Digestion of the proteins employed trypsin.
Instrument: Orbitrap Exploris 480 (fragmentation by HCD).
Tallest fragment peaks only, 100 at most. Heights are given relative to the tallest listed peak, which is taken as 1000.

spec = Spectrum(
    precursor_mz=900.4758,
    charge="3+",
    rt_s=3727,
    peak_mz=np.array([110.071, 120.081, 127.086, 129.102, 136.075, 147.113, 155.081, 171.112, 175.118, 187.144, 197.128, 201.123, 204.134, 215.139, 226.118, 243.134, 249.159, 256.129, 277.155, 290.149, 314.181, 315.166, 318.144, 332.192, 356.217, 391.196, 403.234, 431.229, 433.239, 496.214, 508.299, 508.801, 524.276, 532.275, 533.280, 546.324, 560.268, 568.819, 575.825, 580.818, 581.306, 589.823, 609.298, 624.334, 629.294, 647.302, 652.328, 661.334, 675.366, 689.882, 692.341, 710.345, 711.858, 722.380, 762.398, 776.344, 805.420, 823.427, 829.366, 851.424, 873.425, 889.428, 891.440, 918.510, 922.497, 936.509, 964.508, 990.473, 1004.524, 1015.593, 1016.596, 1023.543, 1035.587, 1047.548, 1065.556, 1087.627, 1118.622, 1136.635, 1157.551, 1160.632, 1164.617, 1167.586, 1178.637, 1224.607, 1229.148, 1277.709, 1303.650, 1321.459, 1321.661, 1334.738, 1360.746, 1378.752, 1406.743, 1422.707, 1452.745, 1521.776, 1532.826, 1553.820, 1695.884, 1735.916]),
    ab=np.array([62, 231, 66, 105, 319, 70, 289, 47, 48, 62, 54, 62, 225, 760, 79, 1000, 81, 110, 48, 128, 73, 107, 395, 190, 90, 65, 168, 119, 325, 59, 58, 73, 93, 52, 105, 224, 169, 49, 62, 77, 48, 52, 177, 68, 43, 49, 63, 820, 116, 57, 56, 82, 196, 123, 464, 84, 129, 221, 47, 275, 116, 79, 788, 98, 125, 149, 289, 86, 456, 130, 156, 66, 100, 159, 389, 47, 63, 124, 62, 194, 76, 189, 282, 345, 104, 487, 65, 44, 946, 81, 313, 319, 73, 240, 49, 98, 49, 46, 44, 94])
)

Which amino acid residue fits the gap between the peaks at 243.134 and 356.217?
Delta = 113.083; match: leucine or isoleucine (L/I) (residue mass 113.084).

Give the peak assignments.
243.134: b_2, 1321.661: y_12, 661.334: y_12^2, 891.440: y_8, 215.139: a_2, 1277.709: b_12, 762.398: y_7, 1004.524: y_9, 318.144: int(PGY), 1065.556: b_10, 1224.607: y_11, 433.239: y_4, 1378.752: b_13, 136.075: Imm-Y, 1360.746: b_13-H2O, 155.081: int(PG), 964.508: b_9, 1178.637: b_11, 851.424: b_8, 1422.707: y_13, 204.134: y_2, 546.324: y_5, 823.427: a_8, 711.858: y_13^2, 1160.632: b_11-H2O, 332.192: y_3, 1167.586: y_10, 560.268: int(PGYIE), 1047.548: b_10-H2O, 936.509: a_9, 431.229: int(PGYI), 873.425: y_8-H2O, 675.366: y_6, 256.129: int(TPG), 315.166: y_3-NH3, 533.280: b_10^2, 129.102: y_1-H2O, 1229.148: y_23^2, 1521.776: y_14, 1735.916: y_16, 524.276: b_10-H2O^2, 356.217: b_3, 249.159: int(YI-CO), 580.818: b_11-H2O^2, 314.181: y_3-H2O, 147.113: y_1, 127.086: int(PG-CO), 1303.650: y_12-H2O, 652.328: y_12-H2O^2, 201.123: int(VT), 110.071: Imm-H, 689.882: b_13^2, 589.823: b_11^2, 1532.826: b_15, 647.302: int(PGYIES), 277.155: int(YI), 171.112: int(LG), 1695.884: b_16

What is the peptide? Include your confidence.
1. IELGSDVHITIVTPGYIESELTQGK (99%)

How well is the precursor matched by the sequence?
Compared with the calculated m/z (900.4761), the error amounts to -0.4 ppm.

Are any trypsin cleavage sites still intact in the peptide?
None were missed.

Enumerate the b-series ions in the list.
b2, b3, b8, b9, b10, b11, b12, b13, b15 and b16.

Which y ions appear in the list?
y1, y2, y3, y4, y5, y6, y7, y8, y9, y10, y11, y12, y13, y14, y16 and y23.